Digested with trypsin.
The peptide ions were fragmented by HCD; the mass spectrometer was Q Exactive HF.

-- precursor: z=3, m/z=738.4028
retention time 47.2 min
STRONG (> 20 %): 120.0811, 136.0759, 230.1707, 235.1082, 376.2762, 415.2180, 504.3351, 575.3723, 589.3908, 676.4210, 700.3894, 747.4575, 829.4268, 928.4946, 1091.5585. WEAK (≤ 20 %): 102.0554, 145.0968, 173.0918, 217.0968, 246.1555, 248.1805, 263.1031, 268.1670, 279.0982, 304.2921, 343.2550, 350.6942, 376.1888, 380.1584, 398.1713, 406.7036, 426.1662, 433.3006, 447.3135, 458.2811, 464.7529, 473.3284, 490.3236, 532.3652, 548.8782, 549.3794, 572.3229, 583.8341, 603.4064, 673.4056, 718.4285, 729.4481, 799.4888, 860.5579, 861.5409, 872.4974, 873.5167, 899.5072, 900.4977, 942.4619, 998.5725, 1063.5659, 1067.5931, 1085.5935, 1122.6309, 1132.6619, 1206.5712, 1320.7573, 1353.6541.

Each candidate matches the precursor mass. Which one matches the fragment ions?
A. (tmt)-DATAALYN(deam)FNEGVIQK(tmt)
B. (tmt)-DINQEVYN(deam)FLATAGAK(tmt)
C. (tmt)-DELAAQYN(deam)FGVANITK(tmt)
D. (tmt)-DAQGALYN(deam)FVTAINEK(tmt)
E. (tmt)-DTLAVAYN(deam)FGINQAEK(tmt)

B ((tmt)-DINQEVYN(deam)FLATAGAK(tmt)). Compare the matched b and y ions: 2 for A, 14 for B, 1 for C, 1 for D and 2 for E.

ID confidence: 98%
Annotated peaks: [(102.0554, "imm E"), (120.0811, "imm F"), (136.0759, "imm Y"), (145.0968, "internal AT-CO"), (173.0918, "internal AT"), (230.1707, "tag ion"), (235.1082, "internal N(deam)F-CO"), (263.1031, "internal N(deam)F"), (279.0982, "internal YN(deam)"), (376.1888, "internal N(deam)FL"), (376.2762, "y1"), (426.1662, "internal YN(deam)F"), (447.3135, "y2"), (458.2811, "b2"), (504.3351, "y3"), (572.3229, "b3"), (575.3723, "y4"), (676.4210, "y5"), (700.3894, "b4"), (729.4481, "y6-H2O"), (747.4575, "y6"), (829.4268, "b5"), (900.4977, "a6"), (928.4946, "b6"), (1063.5659, "a7"), (1091.5585, "b7"), (1122.6309, "y9"), (1353.6541, "b9")]